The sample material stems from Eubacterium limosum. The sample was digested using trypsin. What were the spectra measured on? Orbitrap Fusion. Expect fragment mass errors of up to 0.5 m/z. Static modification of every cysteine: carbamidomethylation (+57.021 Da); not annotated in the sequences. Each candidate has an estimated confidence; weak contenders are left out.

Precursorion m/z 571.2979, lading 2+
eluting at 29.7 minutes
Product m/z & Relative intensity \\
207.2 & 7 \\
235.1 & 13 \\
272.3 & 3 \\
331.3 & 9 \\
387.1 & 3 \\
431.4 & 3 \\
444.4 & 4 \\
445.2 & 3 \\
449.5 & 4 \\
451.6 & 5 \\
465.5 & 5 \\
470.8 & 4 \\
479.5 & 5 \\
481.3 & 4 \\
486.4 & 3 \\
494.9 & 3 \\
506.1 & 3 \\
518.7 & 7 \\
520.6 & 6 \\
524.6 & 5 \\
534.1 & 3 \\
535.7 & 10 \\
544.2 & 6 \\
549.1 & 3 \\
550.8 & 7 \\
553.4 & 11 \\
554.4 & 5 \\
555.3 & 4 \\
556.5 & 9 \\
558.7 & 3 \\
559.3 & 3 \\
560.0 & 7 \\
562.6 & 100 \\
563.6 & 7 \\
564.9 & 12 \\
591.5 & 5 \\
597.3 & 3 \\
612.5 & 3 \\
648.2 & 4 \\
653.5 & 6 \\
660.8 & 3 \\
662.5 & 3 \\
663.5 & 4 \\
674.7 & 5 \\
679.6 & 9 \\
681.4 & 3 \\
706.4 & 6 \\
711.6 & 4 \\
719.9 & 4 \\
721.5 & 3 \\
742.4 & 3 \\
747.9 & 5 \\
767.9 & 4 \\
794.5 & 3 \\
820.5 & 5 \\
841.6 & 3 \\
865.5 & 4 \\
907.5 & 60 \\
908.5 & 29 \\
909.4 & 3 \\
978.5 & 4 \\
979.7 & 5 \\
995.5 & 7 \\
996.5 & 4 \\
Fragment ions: y3 (331.3) | y4 (444.4) | y5 (591.5) | y6 (706.4) | y7 (820.5) | y8 (907.5) | b2 (235.1) | b9 (995.5) | b5-NH3 (534.1) | b8-NH3 (865.5) | a2 (207.2) | precursor-H2O 2+ (562.6) | y8 isotope (908.5) | b9 isotope (996.5)
Shortlist: {"YASNDFLALK": "99%"}
Modifications: none
Chemical formula: C53H80N12O16
Monoisotopic mass: 1140.5815 Da
Precursor mass error: -0.2 ppm
Explained intensity: 52%
Bonds covered: 7 of 9
Observed mass: 1140.581 Da
Order not shown by the fragments: Y1-A2, A8-L9